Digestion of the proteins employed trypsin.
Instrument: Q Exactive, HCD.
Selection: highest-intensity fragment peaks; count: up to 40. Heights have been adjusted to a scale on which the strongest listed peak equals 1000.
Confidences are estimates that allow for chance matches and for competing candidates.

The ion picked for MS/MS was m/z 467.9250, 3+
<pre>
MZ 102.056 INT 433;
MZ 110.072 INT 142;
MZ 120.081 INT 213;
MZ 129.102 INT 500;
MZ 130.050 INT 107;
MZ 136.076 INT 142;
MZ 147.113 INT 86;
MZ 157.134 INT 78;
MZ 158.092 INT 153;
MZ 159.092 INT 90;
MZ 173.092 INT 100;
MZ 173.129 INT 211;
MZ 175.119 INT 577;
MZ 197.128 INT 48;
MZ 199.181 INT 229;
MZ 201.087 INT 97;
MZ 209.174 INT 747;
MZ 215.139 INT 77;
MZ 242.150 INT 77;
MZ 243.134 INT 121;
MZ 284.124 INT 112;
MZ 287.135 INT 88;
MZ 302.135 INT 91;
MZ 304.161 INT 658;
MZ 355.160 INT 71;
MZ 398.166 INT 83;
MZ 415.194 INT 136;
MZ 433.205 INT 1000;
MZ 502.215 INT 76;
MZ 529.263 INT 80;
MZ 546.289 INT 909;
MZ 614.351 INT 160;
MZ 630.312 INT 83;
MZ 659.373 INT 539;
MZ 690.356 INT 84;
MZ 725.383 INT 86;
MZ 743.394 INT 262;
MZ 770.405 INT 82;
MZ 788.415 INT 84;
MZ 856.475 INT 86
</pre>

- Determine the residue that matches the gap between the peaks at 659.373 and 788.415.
  The gap comes to 129.042. The residue that fits is glutamate (E), residue mass 129.043.

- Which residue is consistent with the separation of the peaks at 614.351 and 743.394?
  The interval measures 129.043 and matches glutamate (E), residue mass 129.043.

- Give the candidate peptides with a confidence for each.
  LKATEAELIEER (95%)

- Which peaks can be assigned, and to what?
  m/z 102.056: E immonium
m/z 158.092: y(1)-NH3
m/z 173.092: internal AT
m/z 175.119: y(1)
m/z 201.087: internal EA
m/z 215.139: internal EL-CO
m/z 243.134: internal EL
m/z 284.124: internal ATE-H2O
m/z 287.135: y(2)-NH3
m/z 302.135: internal ATE
m/z 304.161: y(2)
m/z 415.194: y(3)-H2O
m/z 433.205: y(3)
m/z 529.263: y(4)-NH3
m/z 546.289: y(4)
m/z 614.351: b(6)
m/z 659.373: y(5)
m/z 725.383: b(7)-H2O
m/z 743.394: b(7)
m/z 770.405: y(6)-H2O
m/z 788.415: y(6)
m/z 856.475: b(8)

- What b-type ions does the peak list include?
  b6, b7 and b8.

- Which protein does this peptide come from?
  Ldh_1_C domain-containing protein (A0A1I8F264), residues 320 to 331 (not unique: other genes encoding it, 2).

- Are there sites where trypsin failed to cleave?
  1 (after K2).

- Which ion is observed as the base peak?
  The peak at m/z 433.205 is y(3): the last 3 residues (EER), charge 1+.